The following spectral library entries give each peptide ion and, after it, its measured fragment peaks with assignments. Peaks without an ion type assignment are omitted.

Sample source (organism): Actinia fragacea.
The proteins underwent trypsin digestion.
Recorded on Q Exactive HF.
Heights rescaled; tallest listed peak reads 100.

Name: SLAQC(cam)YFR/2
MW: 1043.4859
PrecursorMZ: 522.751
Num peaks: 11
101.0712 8 Imm-Q
120.0807 11 Imm-F
136.0754 38 Imm-Y
173.1281 100 a2
175.1187 18 y1
201.1228 46 b2
485.2496 10 y3
645.2794 30 y4
756.3094 9 y5-NH3
773.3373 24 y5
844.3749 61 y6
Chance of being right: 99%